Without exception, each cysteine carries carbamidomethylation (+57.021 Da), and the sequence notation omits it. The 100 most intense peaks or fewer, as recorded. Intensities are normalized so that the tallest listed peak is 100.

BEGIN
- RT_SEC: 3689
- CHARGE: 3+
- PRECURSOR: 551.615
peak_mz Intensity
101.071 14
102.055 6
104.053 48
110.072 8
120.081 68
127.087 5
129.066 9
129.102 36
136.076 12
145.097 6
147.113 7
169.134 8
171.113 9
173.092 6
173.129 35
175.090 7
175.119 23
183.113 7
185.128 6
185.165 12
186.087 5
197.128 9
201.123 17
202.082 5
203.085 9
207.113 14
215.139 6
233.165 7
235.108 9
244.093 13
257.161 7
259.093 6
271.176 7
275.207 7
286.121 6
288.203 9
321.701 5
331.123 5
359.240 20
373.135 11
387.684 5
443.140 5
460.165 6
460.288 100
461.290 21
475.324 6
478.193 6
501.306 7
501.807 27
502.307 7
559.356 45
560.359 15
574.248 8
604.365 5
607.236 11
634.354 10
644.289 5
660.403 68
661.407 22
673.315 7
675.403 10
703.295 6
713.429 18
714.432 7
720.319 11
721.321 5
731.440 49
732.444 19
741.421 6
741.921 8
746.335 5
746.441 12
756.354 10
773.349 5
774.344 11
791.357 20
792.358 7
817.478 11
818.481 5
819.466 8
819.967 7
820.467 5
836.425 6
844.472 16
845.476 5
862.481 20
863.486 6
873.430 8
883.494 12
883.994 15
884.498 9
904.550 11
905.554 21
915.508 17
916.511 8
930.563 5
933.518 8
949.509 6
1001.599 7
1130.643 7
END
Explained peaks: 175.119 (y1+) | 288.203 (y2+) | 359.240 (y3+) | 460.288 (y4+) | 559.356 (y5+) | 660.403 (y6+) | 731.440 (y7+) | 862.481 (y8+) | 933.518 (y9+) | 235.108 (b2+) | 478.193 (b4+) | 607.236 (b5+) | 720.319 (b6+) | 791.357 (b7+) | 271.176 (y2-NH3+) | 321.701 (y6-H2O++) | 713.429 (y7-H2O+) | 844.472 (y8-H2O+) | 915.508 (y9-H2O+) | 703.295 (b6-NH3+) | 773.349 (b7-H2O+) | 207.113 (a2+) | 145.097 (internal AT-CO) | 173.092 (internal AT) | 173.129 (internal TV-CO) | 175.090 (internal AM-CO) | 183.113 (internal TV-H2O) | 185.128 (internal IA) | 201.123 (internal TV) | 202.082 (internal SN) | 203.085 (internal AM) | 244.093 (internal NE) | 259.093 (internal EE) | 331.123 (internal SNE) | 373.135 (internal NEE) | 460.165 (internal SNEE) | 102.055 (imm. E) | 104.053 (imm. M) | 120.081 (imm. F) | 461.290 (y4+ iso1) | 560.359 (y5+ iso1) | 661.407 (y6+ iso1) | 714.432 (y7-H2O+ iso1) | 721.321 (b6+ iso1) | 732.444 (y7+ iso1) | 792.358 (b7+ iso1) | 845.476 (y8-H2O+ iso1) | 863.486 (y8+ iso1) | 916.511 (y9-H2O+ iso1)
Leading candidate: FSNEEIAMATVTALR
Confidence in the match: very strong
Calculated mass: 1651.8240 Da; Explained intensity: 65%; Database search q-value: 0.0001; Residues whose order the peaks leave open: F1-S2, N3-E4
Probable second peptide in the scan: SKDDQVTVIGAGVTLHEALAAAESLKK [z=5] - 147.113 (y1+) | 275.207 (y2+) | 475.324 (y4+) | 574.248 (b5+) | 604.365 (y5+) | 673.315 (b6+) | 675.403 (y6+) | 746.441 (y7+) | 817.478 (y8+) | 873.430 (b8+) | 930.563 (y9+) | 1001.599 (y10+) | 1130.643 (y11+)

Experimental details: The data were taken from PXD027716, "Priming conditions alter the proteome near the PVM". Biological source: Mus musculus. The sample: strain: T. gondii ME49 expressing GFP and luciferase; material: bone marrow-derived dendritic cells; treatment: Toxoplasma gondii infection; time: 2 h post-infection. Digest: trypsin. Acquisition details: instrument Q Exactive HF, fragmentation HCD.